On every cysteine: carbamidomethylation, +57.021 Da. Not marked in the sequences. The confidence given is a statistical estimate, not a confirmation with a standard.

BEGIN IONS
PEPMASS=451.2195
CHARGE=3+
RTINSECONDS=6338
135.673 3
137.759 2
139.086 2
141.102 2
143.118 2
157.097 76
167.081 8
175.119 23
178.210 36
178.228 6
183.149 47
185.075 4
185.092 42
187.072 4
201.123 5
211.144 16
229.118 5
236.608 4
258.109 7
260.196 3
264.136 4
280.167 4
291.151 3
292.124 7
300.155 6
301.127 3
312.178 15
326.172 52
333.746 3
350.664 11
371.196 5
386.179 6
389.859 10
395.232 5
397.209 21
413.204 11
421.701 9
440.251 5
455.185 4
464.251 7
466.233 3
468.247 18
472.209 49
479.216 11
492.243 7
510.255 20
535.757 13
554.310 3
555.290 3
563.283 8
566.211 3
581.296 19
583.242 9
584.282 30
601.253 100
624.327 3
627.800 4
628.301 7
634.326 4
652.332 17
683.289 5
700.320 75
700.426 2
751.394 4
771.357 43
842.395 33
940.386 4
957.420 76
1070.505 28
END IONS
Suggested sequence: PSPLDAAVECHR, probability 99%
Mods: only the fixed ones | Elemental formula: C56H90N18O19S | Share of listed intensity explained: 90% | Bonds covered: 11 of 11 | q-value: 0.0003 | Neutral mass: 1350.637 Da | Order not fixed by the main ion series: none
What each peak is: y1 +R at 175.119, y2 +H at 312.178, y3 +C at 472.209, y3^2+ at 236.608, y4 +E at 601.253, y4^2+ at 301.127, y5 +V at 700.320, y5^2+ at 350.664, y6 +A at 771.357, y6^2+ at 386.179, y7 +A at 842.395, y7^2+ at 421.701, y8 +D at 957.420, y8^2+ at 479.216, y9 +L at 1070.505, y9^2+ at 535.757, y10^2+ +P at 584.282, y10^3+ at 389.859, y11^2+ +S at 627.800, b2 +PS at 185.092, b4 +PL at 395.232, b5 +D at 510.255, b6 +A at 581.296, b7 +A at 652.332, b8 +V at 751.394, y3-NH3 at 455.185, y4-H2O at 583.242, y4-H2O^2+ at 292.124, y5-NH3 at 683.289, y8-NH3 at 940.386, b2-H2O at 167.081, b3-H2O at 264.136, b5-H2O at 492.243, b6-H2O at 563.283, b7-H2O at 634.326, a2 at 157.097, internal PL-CO at 183.149, internal DA at 187.072, internal LD-CO at 201.123, internal PL at 211.144, internal LD at 229.118, internal DAA at 258.109, internal LDA at 300.155, internal PLD at 326.172, internal LDAA at 371.196, internal PLDA at 397.209, internal SPLD at 413.204, internal PLDAA at 468.247

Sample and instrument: Source species: Macaca mulatta. Protease: trypsin. Note that the data were acquired on Orbitrap Fusion Lumos with HCD fragmentation.